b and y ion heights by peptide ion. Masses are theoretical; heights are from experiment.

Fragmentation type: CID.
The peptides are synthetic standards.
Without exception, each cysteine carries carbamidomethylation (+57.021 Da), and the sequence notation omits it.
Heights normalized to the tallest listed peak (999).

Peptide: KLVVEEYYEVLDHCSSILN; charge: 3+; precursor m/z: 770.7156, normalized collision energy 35
• 246.145/40 y2
• 626.827/10 b10(2+)
• 683.369/140 b11(2+)
• 889.427/10 b14(2+)
• 932.943/70 b15(2+)
• 976.459/140 b16(2+)
• 1024.535/170 b8
• 1033.001/999 b17(2+)
• 1089.543/979 b18(2+)

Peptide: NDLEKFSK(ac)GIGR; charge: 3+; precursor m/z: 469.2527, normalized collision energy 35
• 201.627/30 y4(2+)
• 230.077/150 b2
• 232.140/40 y2
• 286.679/30 y5(2+)
• 330.195/30 y6(2+)
• 343.161/130 b3
• 345.224/40 y3
• 402.246/210 y4
• 403.730/50 y7(2+)
• 417.703/10 b7(2+)
• 502.756/40 b8(2+)
• 532.298/320 y9(2+)
• 572.352/20 y5
• 587.809/10 b10(2+)
• 588.840/999 y10(2+)
• 646.354/60 y11(2+)
• 659.383/20 y6
• 747.367/10 b6
• 806.452/20 y7

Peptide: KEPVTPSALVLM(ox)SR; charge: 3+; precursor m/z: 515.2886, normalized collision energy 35
• 175.119/20 y1
• 227.637/20 b4(2+)
• 258.145/20 b2
• 262.151/340 y2
• 311.173/210 y5(2+)
• 367.715/160 y6(2+)
• 370.203/20 b7(2+)
• 403.234/50 y7(2+)
• 405.721/130 b8(2+)
• 409.186/579 y3
• 446.750/20 y8(2+)
• 454.266/160 b4
• 462.263/999 b9(2+)
• 495.276/160 y9(2+)
• 522.270/979 y4
• 545.800/50 y10(2+)
• 555.314/290 b5
• 568.340/649 b11(2+)
• 621.339/589 y5
• 641.857/420 b12(2+)
• 643.860/40 y12(2+)
• 685.373/120 b13(2+)
• 708.382/50 y13(2+)
• 734.423/100 y6
• 739.398/30 b7
• 805.460/20 y7
• 810.436/160 b8
• 892.492/10 y8
• 923.520/260 b9
• 1022.588/50 b10

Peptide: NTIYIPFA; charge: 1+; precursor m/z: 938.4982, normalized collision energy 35
• 329.182/110 b3
• 334.176/110 y3
• 447.260/100 y4
• 492.245/320 b4
• 605.329/999 b5
• 610.324/50 y5
• 702.382/30 b6
• 849.451/90 b7

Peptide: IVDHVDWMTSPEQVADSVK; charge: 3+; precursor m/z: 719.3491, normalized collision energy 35
• 233.126/24 b4(2+)
• 246.181/24 y2
• 260.142/12 y5(2+)
• 309.676/12 y6(2+)
• 328.187/24 b3
• 333.213/59 y3
• 340.174/24 b6(2+)
• 373.706/24 y7(2+)
• 433.214/24 b7(2+)
• 438.227/48 y8(2+)
• 448.240/107 y4
• 465.246/12 b4
• 486.753/999 y9(2+)
• 498.734/59 b8(2+)
• 519.277/190 y5
• 530.269/404 y10(2+)
• 549.258/214 b9(2+)
• 564.314/59 b5
• 580.793/214 y11(2+)
• 592.774/131 b10(2+)
• 618.346/166 y6
• 641.300/107 b11(2+)
• 646.314/143 y12(2+)
• 679.341/143 b6
• 705.822/143 b12(2+)
• 739.353/59 y13(2+)
• 746.404/131 y7
• 769.851/59 b13(2+)
• 796.867/59 y14(2+)
• 819.385/226 b14(2+)
• 846.401/71 y15(2+)
• 854.904/59 b15(2+)
• 865.420/166 b7
• 875.447/107 y8
• 912.417/119 b16(2+)
• 914.930/59 y16(2+)
• 955.933/202 b17(2+)
• 972.500/820 y9
• 996.461/369 b8
• 1005.467/107 b18(2+)
• 1021.978/48 y18(2+)
• 1059.532/190 y10
• 1097.508/119 b9
• 1160.579/107 y11
• 1184.541/202 b10
• 1291.620/24 y12

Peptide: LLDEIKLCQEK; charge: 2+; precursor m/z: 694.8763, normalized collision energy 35
• 227.175/60 b2
• 276.155/20 y2
• 342.202/150 b3
• 403.215/20 y6(2+)
• 404.214/50 y3
• 459.758/90 y7(2+)
• 471.245/340 b4
• 524.279/130 y8(2+)
• 557.302/20 b9(2+)
• 564.245/440 y4
• 581.792/999 y9(2+)
• 584.329/160 b5
• 621.824/20 b10(2+)
• 638.334/370 y10(2+)
• 677.329/919 y5
• 712.424/40 b6
• 805.424/909 y6
• 825.508/220 b7
• 918.508/440 y7
• 985.539/110 b8
• 1047.550/160 y8
• 1113.597/80 b9
• 1162.577/430 y9
• 1242.640/130 b10

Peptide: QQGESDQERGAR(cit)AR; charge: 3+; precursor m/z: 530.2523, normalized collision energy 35
• 257.124/20 b2
• 344.204/60 y6(2+)
• 403.241/20 y3
• 408.725/130 y7(2+)
• 472.755/190 y8(2+)
• 474.278/20 y4
• 573.784/999 y10(2+)
• 638.305/70 y11(2+)
• 645.247/30 b6
• 666.816/599 y12(2+)

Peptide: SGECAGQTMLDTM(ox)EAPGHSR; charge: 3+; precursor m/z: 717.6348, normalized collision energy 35
• 262.151/20 y2
• 274.103/60 b3
• 277.146/60 y5(2+)
• 312.664/20 y6(2+)
• 377.186/10 y7(2+)
• 399.210/20 y3
• 434.134/60 b4
• 450.703/20 y8(2+)
• 456.231/20 y4
• 501.227/70 y9(2+)
• 505.171/160 b5
• 553.284/310 y5
• 558.741/20 y10(2+)
• 562.193/30 b6
• 615.283/60 y11(2+)
• 624.321/90 y6
• 680.803/170 y12(2+)
• 690.251/140 b7
• 731.327/230 y13(2+)
• 753.364/80 y7
• 791.299/30 b8
• 795.356/100 y14(2+)
• 823.867/999 y15(2+)
• 859.385/579 y16(2+)
• 900.399/20 y8
• 922.339/20 b9
• 939.401/529 y17(2+)
• 945.377/20 b18(2+)
• 988.893/20 b19(2+)
• 1001.447/10 y9
• 1003.922/70 y18(2+)
• 1032.433/10 y19(2+)
• 1035.423/20 b10
• 1150.450/20 b11

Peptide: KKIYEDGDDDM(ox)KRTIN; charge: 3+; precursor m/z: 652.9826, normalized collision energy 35
• 257.197/42 b2
• 370.281/42 b3
• 389.716/222 y6(2+)
• 447.229/139 y7(2+)
• 475.235/28 b8(2+)
• 503.294/55 y4
• 504.743/222 y8(2+)
• 533.345/55 b4
• 562.256/28 y9(2+)
• 590.262/333 b10(2+)
• 662.387/42 b5
• 712.802/83 y12(2+)
• 777.414/194 b6
• 778.424/83 y6
• 794.333/278 y13(2+)
• 805.878/28 b13(2+)
• 834.436/28 b7
• 850.875/999 y14(2+)
• 856.401/14 b14(2+)
• 893.451/28 y7
• 912.943/69 b15(2+)
• 914.923/943 y15(2+)
• 949.463/153 b8
• 1008.478/28 y8
• 1064.490/97 b9
• 1179.516/97 b10
• 1180.526/69 y10

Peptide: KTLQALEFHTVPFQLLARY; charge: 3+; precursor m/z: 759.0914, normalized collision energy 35
• 338.182/10 y2
• 409.219/30 y3
• 504.287/110 y8(2+)
• 522.303/40 y4
• 534.795/70 b9(2+)
• 542.330/10 b5
• 553.821/20 y9(2+)
• 585.319/150 b10(2+)
• 604.345/20 y10(2+)
• 634.854/150 b11(2+)
• 635.388/220 y5
• 655.414/40 b6
• 672.875/20 y11(2+)
• 683.380/20 b12(2+)
• 746.409/30 y12(2+)
• 763.446/40 y6
• 784.456/110 b7
• 810.930/10 y13(2+)
• 820.943/20 b14(2+)
• 867.472/30 y14(2+)
• 877.485/40 b15(2+)
• 902.991/30 y15(2+)
• 910.515/40 y7
• 931.525/60 b8
• 934.027/30 b16(2+)
• 967.020/20 y16(2+)
• 969.546/30 b17(2+)
• 1007.567/999 y8
• 1023.562/130 y17(2+)
• 1047.597/50 b18(2+)
• 1068.584/20 b9
• 1074.086/290 y18(2+)
• 1106.636/100 y9
• 1169.631/10 b10
• 1207.683/90 y10
• 1268.700/50 b11

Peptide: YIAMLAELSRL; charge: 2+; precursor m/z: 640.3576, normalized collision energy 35
• 277.155/100 b2
• 288.203/225 y2
• 348.192/75 b3
• 375.235/175 y3
• 479.232/100 b4
• 488.319/125 y4
• 558.826/25 y10(2+)
• 574.810/999 b10(2+)
• 592.316/200 b5
• 617.362/450 y5
• 663.353/75 b6
• 688.399/275 y6
• 792.396/125 b7
• 801.483/175 y7
• 905.480/250 b8
• 932.523/75 y8
• 992.512/200 b9
• 1003.560/300 y9
• 1148.613/125 b10

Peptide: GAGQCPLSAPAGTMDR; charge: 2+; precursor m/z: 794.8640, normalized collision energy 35
• 290.146/10 y2
• 314.146/30 b4
• 421.186/60 y3
• 474.177/150 b5
• 509.753/10 y10(2+)
• 522.234/30 y4
• 558.279/20 y11(2+)
• 571.229/20 b6
• 579.255/80 y5
• 638.295/190 y12(2+)
• 650.293/30 y6
• 684.313/120 b7
• 702.324/20 y13(2+)
• 730.835/100 y14(2+)
• 747.345/999 y7
• 771.345/190 b8
• 818.383/360 y8
• 842.383/390 b9
• 905.415/290 y9
• 1010.472/40 b11
• 1018.499/40 y10
• 1067.494/10 b12
• 1115.551/799 y11
• 1168.542/20 b13
• 1275.582/160 y12
• 1299.582/10 b14
• 1414.609/20 b15

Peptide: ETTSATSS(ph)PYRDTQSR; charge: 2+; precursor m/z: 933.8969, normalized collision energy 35
• 390.210/40 y3
• 490.214/20 b5
• 491.257/659 y4
• 511.754/729 y8(2+)
• 591.262/10 b6
• 595.253/40 y9(2+)
• 606.284/380 y5
• 631.258/20 b11(2+)
• 638.770/70 y10(2+)
• 688.772/20 b12(2+)
• 689.293/160 y11(2+)
• 724.812/130 y12(2+)
• 762.385/90 y6
• 768.328/210 y13(2+)
• 803.325/10 b14(2+)
• 818.852/150 y14(2+)
• 845.292/110 b8
• 869.376/490 y15(2+)
• 925.449/999 y7
• 1022.501/450 y8
• 1189.500/110 y9
• 1261.510/110 b11
• 1276.532/60 y10
• 1376.537/60 b12
• 1377.579/50 y11
• 1605.643/20 b14
• 1692.675/10 b15